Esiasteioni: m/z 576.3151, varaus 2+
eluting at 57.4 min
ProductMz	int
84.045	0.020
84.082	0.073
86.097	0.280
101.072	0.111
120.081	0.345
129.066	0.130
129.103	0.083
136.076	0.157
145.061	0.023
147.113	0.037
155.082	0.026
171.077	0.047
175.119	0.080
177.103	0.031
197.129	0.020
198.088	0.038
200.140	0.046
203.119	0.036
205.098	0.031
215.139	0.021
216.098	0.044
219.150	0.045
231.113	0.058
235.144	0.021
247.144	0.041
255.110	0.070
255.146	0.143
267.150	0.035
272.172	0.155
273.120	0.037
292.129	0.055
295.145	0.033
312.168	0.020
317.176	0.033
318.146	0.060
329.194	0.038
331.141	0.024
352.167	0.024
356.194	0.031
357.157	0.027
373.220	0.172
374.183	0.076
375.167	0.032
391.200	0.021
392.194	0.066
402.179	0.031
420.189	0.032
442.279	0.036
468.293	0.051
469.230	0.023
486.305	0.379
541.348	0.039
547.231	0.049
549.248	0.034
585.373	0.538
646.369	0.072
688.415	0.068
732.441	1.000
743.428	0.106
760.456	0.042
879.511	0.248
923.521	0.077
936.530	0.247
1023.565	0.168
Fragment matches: 175.119: y1 +R, 272.172: y2 +P, 373.220: y3 +T, 486.305: y4 +L, 585.373: y5 +V, 732.441: y6 +F, 879.511: y7 +F, 936.530: y8 +G, 1023.565: y9 +S, 129.066: b2 +GA, 216.098: b3 +S, 273.120: b4 +G, 420.189: b5 +F, 255.146: y2-NH3, 356.194: y3-NH3, 468.293: y4-H2O, 198.088: b3-H2O, 255.110: b4-H2O, 402.179: b5-H2O, 549.248: b6-H2O, 101.072: a2, 392.194: a5, 145.061: internal SG, 177.103: internal GF-CO, 197.129: internal LT-H2O, 205.098: internal GF, 215.139: internal LT, 219.150: internal FV-CO, 247.144: internal FV, 267.150: internal FF-CO, 292.129: internal SGF, 295.145: internal FF, 352.167: internal GFF, 86.097: immonium L/I, 120.081: immonium F
Peptide candidates:
#1 GASGFFVLTPR [0.99]
PTMs: none
Formula: C54H82N14O14
Calculated monoisotopic mass: 1150.6135 Da
Matched intensity: 77%
Bonds covered: 9 of 10
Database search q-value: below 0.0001
Observed mass: 1150.616 Da
Order not fixed by the main ion series: G1-A2

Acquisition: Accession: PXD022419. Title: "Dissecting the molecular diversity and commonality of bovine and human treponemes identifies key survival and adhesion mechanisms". The sample: organism: Treponema phagedenis; material: cell pellet. Proteins were proteolysed with trypsin. These spectra were measured on Q Exactive.